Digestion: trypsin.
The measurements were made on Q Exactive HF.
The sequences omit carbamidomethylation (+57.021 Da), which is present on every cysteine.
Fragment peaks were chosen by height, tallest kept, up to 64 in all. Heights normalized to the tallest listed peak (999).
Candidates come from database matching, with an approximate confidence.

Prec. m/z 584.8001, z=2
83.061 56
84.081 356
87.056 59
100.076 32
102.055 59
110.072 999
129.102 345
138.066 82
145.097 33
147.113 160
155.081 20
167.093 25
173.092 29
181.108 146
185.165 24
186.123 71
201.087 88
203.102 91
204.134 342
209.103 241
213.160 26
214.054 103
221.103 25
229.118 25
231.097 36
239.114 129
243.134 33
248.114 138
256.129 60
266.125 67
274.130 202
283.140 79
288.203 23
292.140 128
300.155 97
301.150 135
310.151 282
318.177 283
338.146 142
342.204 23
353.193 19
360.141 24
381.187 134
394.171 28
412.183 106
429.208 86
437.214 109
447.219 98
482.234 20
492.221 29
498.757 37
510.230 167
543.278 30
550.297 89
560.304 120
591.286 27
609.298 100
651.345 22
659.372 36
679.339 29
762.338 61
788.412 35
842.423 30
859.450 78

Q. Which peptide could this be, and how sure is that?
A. ATHAEVLENGK
Confidence in the match: 0.99

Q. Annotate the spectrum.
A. 84.081 (K-NH3 immonium), 87.056 (N immonium), 102.055 (E immonium), 110.072 (H immonium), 129.102 (y(1)-H2O), 145.097 (a(2)), 147.113 (y(1)), 155.081 (b(2)-H2O), 173.092 (b(2)), 181.108 (int. HA-CO), 185.165 (int. VL-CO), 186.123 (y(2)-H2O), 201.087 (int. AE), 204.134 (y(2)), 209.103 (int. HA), 213.160 (int. VL), 221.103 (int. TH-H2O), 229.118 (int. EV), 239.114 (int. TH), 243.134 (int. LE), 292.140 (b(3)-H2O), 300.155 (int. AEV), 301.150 (y(3)-NH3), 310.151 (b(3)), 318.177 (y(3)), 338.146 (int. HAE), 342.204 (int. EVL), 353.193 (a(4)), 381.187 (b(4)), 429.208 (y(4)-H2O), 437.214 (int. HAEV), 447.219 (y(4)), 482.234 (a(5)), 492.221 (b(5)-H2O), 498.757 (y(9)(2+)), 510.230 (b(5)), 543.278 (y(5)-NH3), 560.304 (y(5)), 591.286 (b(6)-H2O), 609.298 (b(6)), 659.372 (y(6)), 788.412 (y(7)), 842.423 (y(8)-NH3), 859.450 (y(8))

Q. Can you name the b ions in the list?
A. b2, b3, b4, b5 and b6.

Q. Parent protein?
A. Purine nucleoside phosphorylase (PNP1, Q05788), residues 284 to 294.

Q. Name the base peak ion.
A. The ion observed at m/z 110.072 is H immonium. It represents the immonium ion of histidine.

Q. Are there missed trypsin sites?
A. No missed sites.